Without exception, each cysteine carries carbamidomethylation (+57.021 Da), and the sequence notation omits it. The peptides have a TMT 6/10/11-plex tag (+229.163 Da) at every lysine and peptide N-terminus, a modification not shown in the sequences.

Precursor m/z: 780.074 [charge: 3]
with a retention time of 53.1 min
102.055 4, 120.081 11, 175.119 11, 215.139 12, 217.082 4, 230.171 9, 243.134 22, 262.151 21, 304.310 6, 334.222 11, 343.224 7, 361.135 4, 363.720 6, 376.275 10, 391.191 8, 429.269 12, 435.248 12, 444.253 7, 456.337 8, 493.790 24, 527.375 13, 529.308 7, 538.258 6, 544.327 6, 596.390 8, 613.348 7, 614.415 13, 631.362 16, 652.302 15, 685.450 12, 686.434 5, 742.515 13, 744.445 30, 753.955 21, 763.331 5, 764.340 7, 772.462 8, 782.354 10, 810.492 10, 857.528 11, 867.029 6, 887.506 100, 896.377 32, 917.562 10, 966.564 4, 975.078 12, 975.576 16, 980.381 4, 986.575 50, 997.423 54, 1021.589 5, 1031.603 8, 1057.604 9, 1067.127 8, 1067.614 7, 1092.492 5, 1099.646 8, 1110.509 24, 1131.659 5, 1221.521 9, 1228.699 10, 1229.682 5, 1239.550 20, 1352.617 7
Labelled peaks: 175.12 = y1 +R; 262.15 = y2 +S; 391.19 = y3 +E; 538.26 = y4 +F; 652.30 = y5 +N; 896.38 = y7 +DE; 997.42 = y8 +T; 1110.51 = y9 +L; 1239.55 = y10 +E; 1352.62 = y11 +L; 456.34 = b2 +LL; 527.38 = b3 +A; 614.42 = b4 +S; 685.45 = b5 +A; 887.51 = b7 +SD; 986.58 = b8 +V; 1099.65 = b9 +L; 1228.70 = b10 +E; 763.33 = y6-H2O; 980.38 = y8-NH3; 1092.49 = y9-H2O; 1221.52 = y10-H2O; 596.39 = b4-H2O; 215.14 = int. LT; 217.08 = int. TD; 243.13 = int. LE; 361.14 = int. SASD; 102.06 = Imm-E; 120.08 = Imm-F; 230.17 = cleaved tag
Assignment: LLASASDVLELTDENFESR (confident)
PTMs: only the fixed ones
Monoisotopic mass: 2337.1903 Da
Bond coverage: 15 of 18
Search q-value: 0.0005
From protein: Protein disulfide-isomerase A3 (Pdia3, P11598)
Organism: Rattus norvegicus
Precursor neutral mass: 2337.200 Da

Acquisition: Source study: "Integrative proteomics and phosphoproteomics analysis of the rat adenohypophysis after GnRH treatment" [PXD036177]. The specimen is from Rattus norvegicus. Conditions of this sample: material: adenohypophysis; multiplexed conditions: negative control and GnRH (gonadorelin) treated. The digesting enzyme was trypsin. These are HCD spectra acquired on Q Exactive HF.